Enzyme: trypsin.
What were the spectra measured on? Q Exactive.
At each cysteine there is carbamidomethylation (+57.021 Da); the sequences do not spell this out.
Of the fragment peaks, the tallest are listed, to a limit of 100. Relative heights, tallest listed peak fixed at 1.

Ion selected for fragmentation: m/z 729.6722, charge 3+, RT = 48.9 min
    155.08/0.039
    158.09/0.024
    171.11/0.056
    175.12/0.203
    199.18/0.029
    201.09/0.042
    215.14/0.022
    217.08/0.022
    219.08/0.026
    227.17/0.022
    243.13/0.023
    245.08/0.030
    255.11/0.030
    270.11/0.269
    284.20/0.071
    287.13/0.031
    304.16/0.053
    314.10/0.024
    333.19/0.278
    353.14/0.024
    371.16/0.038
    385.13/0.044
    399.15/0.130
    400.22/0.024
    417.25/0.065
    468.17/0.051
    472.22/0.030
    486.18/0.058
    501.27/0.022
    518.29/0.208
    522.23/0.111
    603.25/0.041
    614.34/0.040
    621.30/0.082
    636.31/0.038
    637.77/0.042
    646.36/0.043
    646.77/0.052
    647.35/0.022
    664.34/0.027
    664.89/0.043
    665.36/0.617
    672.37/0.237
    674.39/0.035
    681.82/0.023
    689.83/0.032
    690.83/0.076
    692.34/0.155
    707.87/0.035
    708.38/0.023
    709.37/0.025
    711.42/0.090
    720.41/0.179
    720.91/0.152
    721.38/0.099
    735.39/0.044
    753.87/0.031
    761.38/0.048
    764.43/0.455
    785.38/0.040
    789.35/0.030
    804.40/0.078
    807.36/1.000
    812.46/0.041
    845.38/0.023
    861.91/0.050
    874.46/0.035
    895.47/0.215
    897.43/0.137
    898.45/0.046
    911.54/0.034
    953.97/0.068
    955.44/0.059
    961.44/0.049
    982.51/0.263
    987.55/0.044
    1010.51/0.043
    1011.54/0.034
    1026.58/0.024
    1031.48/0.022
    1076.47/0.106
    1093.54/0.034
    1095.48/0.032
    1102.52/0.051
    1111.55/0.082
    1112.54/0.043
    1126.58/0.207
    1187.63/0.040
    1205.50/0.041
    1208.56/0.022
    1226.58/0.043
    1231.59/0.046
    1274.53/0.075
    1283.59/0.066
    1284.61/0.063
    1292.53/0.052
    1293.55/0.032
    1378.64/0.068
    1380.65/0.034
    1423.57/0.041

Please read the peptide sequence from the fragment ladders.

The precursor appears at m/z 729.6722 with charge 3+; its neutral mass is 2185.995 Da.

Starting from water plus a proton (19.018), the y series reads from the C-terminus:
y1 175.12: +156.10 = R
y2 304.16: +129.04 = E
y3 417.25: +113.09 = L/I
y4 518.29: +101.04 = T
y5 665.36: +147.07 = F
y6 764.43: +99.07 = V
y7 895.47: +131.04 = M
y8 982.51: +87.04 = S
y9 1111.55: +129.04 = E
y10 1226.58: +115.03 = D
y11 1283.59: +57.01 = G
y12 1380.65: +97.06 = P
The gap from the last y ion to the whole peptide (MH+) is 806.35, which corresponds to residues left unassigned

The b ions, taken from the N-terminus, build up from a proton (1.007):
b 522.23: +521.22 = residues left unassigned
b 621.30: +99.07 = V
b 692.34: +71.04 = A
b 807.36: +115.02 = D
b 961.44: +154.08 = a gap that may be G + P (this step gives no order)
b 1076.47: +115.03 = D
b 1205.50: +129.03 = E
b 1292.53: +87.03 = S
b 1423.57: +131.04 = M

So far the sequence reads (521.22 Da)VADPGDESMVFTLER, with masses in place of the unread parts. Read L as L or I.

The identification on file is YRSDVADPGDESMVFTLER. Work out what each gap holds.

521.22 Da is YRSD, whose residues add up to 521.223.
Whole peptide: calculated 2185.995 Da, measured 2185.995.

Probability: 99%
Matched peaks: PG internal 155.08, y1-NH3 158.09, VA internal 171.11, y1 175.12, TL internal 215.14, ES internal 217.08, SM internal 219.08, LE internal 243.13, DE internal 245.08, DPG internal 270.11, y2-NH3 287.13, y2 304.16, y5++ 333.19, DPGD internal 385.13, PGDE internal 399.15, y3-NH3 400.22, y3 417.25, b9-H2O++ 472.22, PGDES internal 486.18, y4-NH3 501.27, y4 518.29, b4 522.23, b11++ 603.25, b5 621.30, b12-H2O++ 637.77, b12++ 646.77, y5-H2O 647.35, a6 664.34, y5 665.36, y12-H2O++ 681.82, y12++ 690.83, b6 692.34, y6 764.43, b7-H2O 789.35, b7 807.36, y7 895.47, b9 961.44, y8 982.51, b10 1076.47, y9-H2O 1093.54, y9 1111.55, b11 1205.50, y10-H2O 1208.56, y10 1226.58, b12-H2O 1274.53, y11 1283.59, b12 1292.53, y12 1380.65, b13 1423.57